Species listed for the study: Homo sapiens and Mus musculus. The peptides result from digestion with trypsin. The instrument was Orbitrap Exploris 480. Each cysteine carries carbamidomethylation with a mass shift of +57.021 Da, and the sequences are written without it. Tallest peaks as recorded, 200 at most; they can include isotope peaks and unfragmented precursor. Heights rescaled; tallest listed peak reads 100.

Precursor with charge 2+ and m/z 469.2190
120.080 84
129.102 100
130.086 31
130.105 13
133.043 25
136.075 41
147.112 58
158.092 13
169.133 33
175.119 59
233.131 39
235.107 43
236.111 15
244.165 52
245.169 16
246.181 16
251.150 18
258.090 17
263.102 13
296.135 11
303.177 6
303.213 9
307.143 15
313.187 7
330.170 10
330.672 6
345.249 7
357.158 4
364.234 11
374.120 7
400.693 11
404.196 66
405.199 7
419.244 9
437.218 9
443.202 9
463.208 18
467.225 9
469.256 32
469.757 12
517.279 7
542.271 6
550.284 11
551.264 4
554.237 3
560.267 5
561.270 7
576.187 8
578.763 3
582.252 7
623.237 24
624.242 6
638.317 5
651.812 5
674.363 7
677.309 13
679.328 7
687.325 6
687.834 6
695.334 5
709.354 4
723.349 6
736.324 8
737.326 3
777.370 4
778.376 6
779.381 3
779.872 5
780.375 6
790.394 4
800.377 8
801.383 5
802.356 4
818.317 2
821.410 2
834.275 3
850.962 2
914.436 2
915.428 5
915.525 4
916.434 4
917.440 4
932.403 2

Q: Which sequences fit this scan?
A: M(ox)ICLPCK (very high, 99%)

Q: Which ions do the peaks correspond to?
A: 147.112 -> y1 +K; 307.143 -> y2 +C; 404.196 -> y3 +P; 517.279 -> y4 +L; 677.309 -> y5 +C; 790.394 -> y6 +I; 129.102 -> y1-H2O; 130.086 -> y1-NH3; 357.158 -> b3-CH4SO; 233.131 -> a2; 437.218 -> prec-CH4SO++; 133.043 -> Imm-C(cam); 130.105 -> y1-H2O M+1; 405.199 -> y3 M+1

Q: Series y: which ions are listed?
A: y1, y2, y3, y4, y5 and y6.